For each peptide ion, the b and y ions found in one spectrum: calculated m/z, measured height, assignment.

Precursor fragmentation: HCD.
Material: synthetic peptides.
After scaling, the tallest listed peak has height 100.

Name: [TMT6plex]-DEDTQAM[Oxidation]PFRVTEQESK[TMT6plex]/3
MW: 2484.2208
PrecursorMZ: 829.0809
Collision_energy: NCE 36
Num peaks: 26
345.197 41 b1+
376.276 28 y1+
463.308 47 y2+
474.240 22 b2+
589.267 100 b3+
592.350 22 y3+
603.338 6 y8++
690.314 19 b4+
718.838 3 b10++
720.409 38 y4+
725.399 44 y10++
798.916 3 y11++
818.373 31 b5+
834.435 3 y12++
849.452 22 y5+
883.417 6 b13++
889.410 50 b6+
947.446 3 b14++
948.988 12 y14++
950.499 34 y6+
1006.501 3 y15++
1036.445 19 b7+
1049.568 25 y7+
1055.483 3 b16++
1071.023 3 y16++
1449.790 3 y10+

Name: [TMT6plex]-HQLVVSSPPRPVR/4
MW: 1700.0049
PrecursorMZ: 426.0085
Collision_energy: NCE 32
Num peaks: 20
175.119 13 y1+
184.118 4 b1++
248.147 45 b2++
304.690 21 b3++
354.224 5 b4++
361.227 11 y6++
367.229 40 b1+
371.240 4 y3+
404.743 10 y7++
448.259 50 y8++
495.288 42 b2+
497.793 100 y9++
547.327 68 y10++
603.870 15 y11++
608.372 19 b3+
624.394 2 y5+
667.899 1 y12++
707.440 4 b4+
721.447 3 y6+
895.511 3 y8+

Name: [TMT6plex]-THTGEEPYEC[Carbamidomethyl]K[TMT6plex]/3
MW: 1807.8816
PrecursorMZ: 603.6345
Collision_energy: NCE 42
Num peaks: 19
234.642 20 b2++
268.657 4 y2++
285.166 25 b3++
313.677 41 b4++
331.218 32 b1+
376.276 66 y1+
378.198 64 b5++
442.719 29 b6++
463.236 8 y5++
468.277 59 b2+
491.246 22 b7++
536.306 100 y2+
569.324 19 b3+
626.346 20 b4+
665.349 82 y3+
755.389 39 b5+
828.412 37 y4+
884.431 22 b6+
925.465 28 y5+

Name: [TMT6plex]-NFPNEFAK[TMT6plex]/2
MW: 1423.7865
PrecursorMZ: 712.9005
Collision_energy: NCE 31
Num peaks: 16
344.213 52 b1+
376.276 23 y1+
447.313 16 y2+
467.763 2 y6++
491.282 70 b2+
541.298 9 y7++
588.334 2 b3+
594.381 24 y3+
702.377 5 b4+
723.424 9 y4+
831.420 16 b5+
837.467 8 y5+
934.520 100 y6+
978.488 11 b6+
1049.525 13 b7+
1081.588 28 y7+

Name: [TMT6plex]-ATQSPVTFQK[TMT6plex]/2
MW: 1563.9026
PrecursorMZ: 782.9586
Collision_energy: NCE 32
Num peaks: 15
301.207 62 b1+
376.276 100 y1+
402.255 39 b2+
504.334 47 y2+
530.314 66 b3+
617.346 82 b4+
651.403 26 y3+
752.450 66 y4+
813.467 37 b6+
914.514 20 b7+
948.572 99 y6+
1035.604 53 y7+
1061.583 20 b8+
1189.641 19 b9+
1264.710 25 y9+

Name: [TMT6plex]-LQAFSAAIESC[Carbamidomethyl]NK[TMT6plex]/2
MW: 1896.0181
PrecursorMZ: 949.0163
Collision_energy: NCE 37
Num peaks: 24
343.254 82 b1+
376.276 40 y1+
471.313 100 b2+
490.319 26 y2+
542.350 66 b3+
650.349 24 y3+
689.418 44 b4+
737.381 55 y4+
776.450 39 b5+
847.488 37 b6+
866.424 39 y5+
918.525 52 b7+
979.508 22 y6+
1031.609 22 b8+
1050.545 25 y7+
1121.582 15 y8+
1160.651 16 b9+
1208.614 25 y9+
1247.683 5 b10+
1355.683 14 y10+
1407.714 2 b11+
1426.720 12 y11+
1521.757 3 b12+
1554.778 8 y12+

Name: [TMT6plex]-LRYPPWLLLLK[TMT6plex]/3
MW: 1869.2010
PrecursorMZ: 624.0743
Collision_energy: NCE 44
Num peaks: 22
250.181 24 b2++
331.713 3 b3++
343.254 6 b1+
376.276 88 y1+
380.239 25 b4++
428.766 58 b5++
489.360 100 y2+
499.355 14 b2+
521.805 59 b6++
578.347 68 b7++
602.444 65 y3+
604.902 5 y8++
634.889 38 b8++
662.419 7 b3+
691.432 9 b9++
715.528 35 y4+
747.974 2 b10++
828.612 11 y5+
1042.604 15 b6+
1155.688 8 b7+
1208.797 2 y8+
1268.772 3 b8+

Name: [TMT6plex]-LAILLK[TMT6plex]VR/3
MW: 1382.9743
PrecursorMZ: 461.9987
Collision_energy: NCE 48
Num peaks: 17
175.119 72 y1+
274.187 9 y2+
316.226 1 y3++
343.254 51 b1+
372.768 2 y4++
414.291 100 b2+
485.852 3 y6++
521.371 7 y7++
527.375 61 b3+
555.904 7 b6++
631.445 5 y3+
640.460 30 b4+
744.529 6 y4+
753.544 7 b5+
857.613 7 y5+
970.697 3 y6+
1041.735 6 y7+

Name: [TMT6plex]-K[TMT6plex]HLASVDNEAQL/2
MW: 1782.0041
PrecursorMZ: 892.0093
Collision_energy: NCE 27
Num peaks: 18
260.160 5 y2+
331.198 2 y3+
547.858 8 b6++
574.283 2 y5+
587.428 7 b1+
605.371 33 b7++
662.393 13 b8++
724.487 4 b2+
726.914 46 b9++
762.433 65 b10++
826.462 100 b11++
837.571 5 b3+
908.608 6 b4+
1094.709 2 b6+
1196.591 2 y11+
1209.736 7 b7+
1452.821 2 b9+
1523.858 3 b10+

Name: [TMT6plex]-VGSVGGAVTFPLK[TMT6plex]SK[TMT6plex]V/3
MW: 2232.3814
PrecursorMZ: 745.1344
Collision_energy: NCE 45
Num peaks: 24
329.239 66 b1+
386.260 49 b2+
460.321 5 y4++
473.292 86 b3+
475.344 20 y2+
516.863 2 y5++
562.376 42 y3+
565.389 26 y6++
572.361 31 b4+
629.382 24 b5+
638.923 7 y7++
686.403 90 b6+
689.447 3 y8++
757.441 100 b7+
836.514 3 b13++
856.509 32 b8+
919.634 14 y4+
957.557 21 b9+
1032.718 6 y5+
1104.625 7 b10+
1129.771 29 y6+
1276.839 5 y7+
1314.762 2 b12+
1377.887 4 y8+

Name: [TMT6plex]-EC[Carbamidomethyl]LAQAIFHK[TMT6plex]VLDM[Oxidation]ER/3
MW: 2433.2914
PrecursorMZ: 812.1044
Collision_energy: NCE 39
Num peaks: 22
175.119 100 y1+
304.162 21 y2+
359.213 56 b1+
451.197 41 y3+
519.243 53 b2+
632.328 59 b3+
636.850 9 y8++
650.339 9 b9++
703.365 65 b4+
710.384 9 y9++
766.926 6 y10++
778.376 9 y6+
828.968 38 b10++
831.423 74 b5+
878.503 24 b11++
902.460 85 b6+
935.045 12 b12++
992.558 62 b13++
1015.544 35 b7+
1135.634 6 y7+
1162.613 21 b8+
1272.693 6 y8+

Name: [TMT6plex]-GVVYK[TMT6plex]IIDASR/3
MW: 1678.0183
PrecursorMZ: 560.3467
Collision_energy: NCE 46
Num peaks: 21
175.119 57 y1+
262.151 6 y2+
287.192 26 b1+
333.188 100 y3+
386.260 45 b2+
448.215 9 y4+
485.328 42 b3+
503.328 55 b5++
516.324 1 y7++
559.871 13 b6++
561.299 10 y5+
597.856 3 y8++
616.413 4 b7++
647.390 6 y9++
648.392 22 b4+
673.926 23 b8++
696.924 1 y10++
709.445 1 b9++
1031.641 2 y7+
1194.704 4 y8+
1293.773 3 y9+

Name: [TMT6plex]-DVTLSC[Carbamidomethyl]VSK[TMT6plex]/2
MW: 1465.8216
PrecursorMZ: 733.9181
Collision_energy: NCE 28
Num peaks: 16
345.197 100 b1+
376.276 45 y1+
444.266 88 b2+
463.308 74 y2+
545.313 54 b3+
562.376 20 y3+
658.397 57 b4+
722.407 40 y4+
745.429 41 b5+
809.439 76 y5+
905.460 19 b6+
922.523 30 y6+
1004.528 21 b7+
1023.571 49 y7+
1091.560 18 b8+
1122.639 39 y8+